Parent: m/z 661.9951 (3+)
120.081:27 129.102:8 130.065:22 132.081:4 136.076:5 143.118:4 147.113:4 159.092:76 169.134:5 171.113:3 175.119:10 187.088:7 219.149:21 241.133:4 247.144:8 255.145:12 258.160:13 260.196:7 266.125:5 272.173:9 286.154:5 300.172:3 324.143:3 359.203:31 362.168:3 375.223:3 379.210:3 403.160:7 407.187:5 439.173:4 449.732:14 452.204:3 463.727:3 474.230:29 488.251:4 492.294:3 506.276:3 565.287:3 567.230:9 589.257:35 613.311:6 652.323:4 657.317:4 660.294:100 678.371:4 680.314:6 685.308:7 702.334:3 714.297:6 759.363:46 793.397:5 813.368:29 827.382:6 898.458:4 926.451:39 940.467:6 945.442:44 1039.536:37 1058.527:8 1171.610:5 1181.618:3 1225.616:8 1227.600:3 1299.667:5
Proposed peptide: VFDWHQIIWVADDSPR
Reliability: 99%
Modifications: none; Calculated monoisotopic mass: 1982.9639 Da; Error: -0.2 ppm; Share of listed intensity explained: 83%; Backbone bonds with an ion: 13 of 15; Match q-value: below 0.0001; Source protein: Ig-like domain-containing protein (LOC127359606, A0A8P4FVP1); Location: 133-148; Stretches of unproven order: V1-F2, W4-H5
Annotated peaks:
660.29: y6
159.09: imm. W
759.36: y7
945.44: y8
926.45: b7
1039.54: b8
589.26: y5
359.20: y3
474.23: y4
813.37: b6
120.08: imm. F
219.15: a2
258.16: internal WV-CO
255.15: y2-NH3
175.12: y1
567.23: internal DWHQ
272.17: y2
1225.62: b9
247.14: b2
1058.53: y9
685.31: b5
613.31: b9 2+
407.19: b6 2+
266.13: internal HQ
286.15: internal WV
1171.61: y10
1299.67: y11
657.32: a5
898.46: a7
143.12: internal VA-CO
439.17: internal DWH
171.11: internal VA
452.20: internal WHQ
463.73: b7 2+
324.14: internal WH
300.17: internal IW
379.21: internal HQI
565.29: internal WHQI
362.17: b3
492.29: internal HQII

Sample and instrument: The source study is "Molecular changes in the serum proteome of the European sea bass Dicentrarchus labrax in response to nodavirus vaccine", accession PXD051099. Derived from Dicentrarchus labrax. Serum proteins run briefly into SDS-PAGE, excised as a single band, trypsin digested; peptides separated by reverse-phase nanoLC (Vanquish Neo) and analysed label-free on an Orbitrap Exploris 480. Conditions of this sample: material: blood serum. Enzyme: trypsin. Instrument of acquisition: Orbitrap Exploris 480.